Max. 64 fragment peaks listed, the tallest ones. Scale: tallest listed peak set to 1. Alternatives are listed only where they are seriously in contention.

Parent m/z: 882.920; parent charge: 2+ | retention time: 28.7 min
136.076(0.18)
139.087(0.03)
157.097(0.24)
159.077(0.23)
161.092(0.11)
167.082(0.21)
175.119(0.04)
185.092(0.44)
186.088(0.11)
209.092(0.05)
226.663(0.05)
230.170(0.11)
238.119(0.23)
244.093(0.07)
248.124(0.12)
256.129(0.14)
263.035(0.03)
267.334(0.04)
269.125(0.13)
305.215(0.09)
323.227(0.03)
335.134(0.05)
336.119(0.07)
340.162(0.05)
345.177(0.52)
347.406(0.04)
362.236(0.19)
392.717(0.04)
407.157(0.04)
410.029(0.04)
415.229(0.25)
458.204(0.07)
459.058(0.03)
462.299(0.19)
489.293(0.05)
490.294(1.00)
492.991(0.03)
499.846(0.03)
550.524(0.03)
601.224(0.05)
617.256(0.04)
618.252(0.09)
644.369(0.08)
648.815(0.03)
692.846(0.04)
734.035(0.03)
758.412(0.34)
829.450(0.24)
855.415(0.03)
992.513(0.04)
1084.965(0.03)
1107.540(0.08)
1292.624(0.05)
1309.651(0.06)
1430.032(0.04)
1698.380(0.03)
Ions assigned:
  136.076 Imm-Y
  157.097 internal PS-CO
  159.077 internal SA
  161.092 y2
  167.082 internal PS-H2O
  185.092 internal PS
  186.088 internal NA
  238.119 internal PSA-H2O
  244.093 internal DGA
  248.124 y3
  256.129 internal PSA
  269.125 internal PGN
  305.215 tag ion
  336.119 internal YDG
  340.162 internal PGNA
  345.177 y4
  362.236 b1
  407.157 internal AYDG
  462.299 a2
  490.294 b2
  618.252 internal PGNAYD
  644.369 b4
  758.412 b5
  829.450 b6
  992.513 b7
  1107.540 b8
  1292.624 b11
Leading candidate: (tmtpro)-GQPGNAYDGAGQPSAA
Probability correct: 99%
Other possibilities: nothing close
Monoisotopic mass: 1763.8399 Da
Backbone bonds with an ion: 11 of 15
Neutral mass: 1763.825 Da
Specificity: one end was not made by the enzyme

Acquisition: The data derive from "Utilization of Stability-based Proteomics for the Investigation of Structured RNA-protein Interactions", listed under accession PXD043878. Sample organism: Homo sapiens. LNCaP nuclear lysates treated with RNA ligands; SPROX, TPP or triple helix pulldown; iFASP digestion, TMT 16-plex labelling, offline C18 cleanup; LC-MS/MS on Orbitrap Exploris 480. Sample details: strain: LNCaP; material: nuclear lysate. The digest was prepared with trypsin. MS2 spectra: HCD, acquired on Orbitrap Exploris 480.